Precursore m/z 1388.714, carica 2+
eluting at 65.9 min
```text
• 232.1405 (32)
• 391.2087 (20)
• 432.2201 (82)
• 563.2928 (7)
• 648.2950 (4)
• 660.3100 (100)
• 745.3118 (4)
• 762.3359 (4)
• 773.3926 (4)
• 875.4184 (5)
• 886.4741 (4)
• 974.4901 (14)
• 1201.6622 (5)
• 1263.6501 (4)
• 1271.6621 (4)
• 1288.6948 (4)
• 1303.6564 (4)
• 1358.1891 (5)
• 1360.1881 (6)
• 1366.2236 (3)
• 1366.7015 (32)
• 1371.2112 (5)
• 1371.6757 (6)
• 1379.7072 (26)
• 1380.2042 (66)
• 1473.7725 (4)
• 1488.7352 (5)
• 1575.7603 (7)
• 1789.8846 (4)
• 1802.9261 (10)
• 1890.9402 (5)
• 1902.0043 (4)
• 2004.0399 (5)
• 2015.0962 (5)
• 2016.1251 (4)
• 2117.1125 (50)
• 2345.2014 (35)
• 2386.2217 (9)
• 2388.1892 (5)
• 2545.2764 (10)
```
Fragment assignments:
660.3100 → b6
432.2201 → y4
1380.2042 → p-NH3(2+)
2117.1125 → y20
2345.2014 → b22
232.1405 → y2
1379.7072 → p-H2O(2+)
391.2087 → b3
974.4901 → y9
1802.9261 → b17
2545.2764 → b24
2386.2217 → y23
1575.7603 → y15
875.4184 → y8
2004.0399 → y19
1201.6622 → b11
1488.7352 → y14
1890.9402 → y18
2015.0962 → b19
762.3359 → y7
1288.6948 → b12
1789.8846 → y17
1303.6564 → y12
1902.0043 → b18
2016.1251 → b19 13C
773.3926 → b7
886.4741 → b8
1271.6621 → y24(2+)
1473.7725 → b14
648.2950 → y6
745.3118 → y7-NH3
Candidate: AYRPGDILTTLSGQTVEVLNTDAEGR - 99%
Mods: none
Molecular formula: C118H194N34O43
Theoretical neutral mass: 2775.4039 Da
Backbone bonds with an ion: 15 of 25
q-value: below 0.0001
Organism: Photorhabdus laumondii

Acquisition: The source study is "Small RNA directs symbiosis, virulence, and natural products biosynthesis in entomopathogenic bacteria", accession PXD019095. The origin of the sample is Photorhabdus laumondii. enzyme=trypsin. The data come from Q Exactive.